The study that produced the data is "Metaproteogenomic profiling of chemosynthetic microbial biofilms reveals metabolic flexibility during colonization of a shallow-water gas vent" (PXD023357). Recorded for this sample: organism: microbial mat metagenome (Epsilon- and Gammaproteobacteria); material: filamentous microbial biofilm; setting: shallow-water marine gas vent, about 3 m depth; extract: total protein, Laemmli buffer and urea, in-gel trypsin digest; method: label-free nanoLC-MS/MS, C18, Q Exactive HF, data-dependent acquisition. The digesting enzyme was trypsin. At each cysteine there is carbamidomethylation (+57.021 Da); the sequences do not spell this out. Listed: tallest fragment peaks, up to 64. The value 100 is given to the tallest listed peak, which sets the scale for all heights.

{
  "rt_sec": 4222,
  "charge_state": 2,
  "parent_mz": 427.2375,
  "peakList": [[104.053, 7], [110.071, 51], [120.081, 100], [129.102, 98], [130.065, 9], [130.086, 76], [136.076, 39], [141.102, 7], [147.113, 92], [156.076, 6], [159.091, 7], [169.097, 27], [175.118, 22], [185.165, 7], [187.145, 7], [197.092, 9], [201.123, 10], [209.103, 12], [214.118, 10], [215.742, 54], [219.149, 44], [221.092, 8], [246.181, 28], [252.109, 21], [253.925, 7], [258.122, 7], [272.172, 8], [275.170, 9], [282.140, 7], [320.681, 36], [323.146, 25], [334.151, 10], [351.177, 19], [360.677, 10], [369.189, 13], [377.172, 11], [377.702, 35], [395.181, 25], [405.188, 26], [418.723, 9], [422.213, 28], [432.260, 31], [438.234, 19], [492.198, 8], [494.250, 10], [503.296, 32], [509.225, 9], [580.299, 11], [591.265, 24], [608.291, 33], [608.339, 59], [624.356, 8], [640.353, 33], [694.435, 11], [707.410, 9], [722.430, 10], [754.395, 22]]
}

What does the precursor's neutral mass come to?
It comes to 852.460 Da, via (m/z − 1.00728) × 2.

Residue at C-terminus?
K (lysine).

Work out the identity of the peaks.
110.071 = H immonium; 129.102 = y1-H2O; 130.086 = y1-NH3; 147.113 = y1; 159.091 = W immonium; 197.092 = b2-NH3; 209.103 = internal HA; 214.118 = b2; 246.181 = y2; 252.109 = internal NH; 258.122 = internal AW; 320.681 = y5^2; 323.146 = internal NHA; 334.151 = b3-NH3; 351.177 = b3; 369.189 = y6-NH3^2; 377.702 = y6^2; 395.181 = internal HAW; 405.188 = b4-NH3; 418.723 = prec-NH3^2; 422.213 = b4; 432.260 = y3; 494.250 = internal HAWV; 503.296 = y4; 509.225 = internal NHAW; 580.299 = a5; 591.265 = b5-NH3; 608.291 = b5; 640.353 = y5; 754.395 = y6

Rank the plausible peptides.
{"VNHAWVK": 0.99}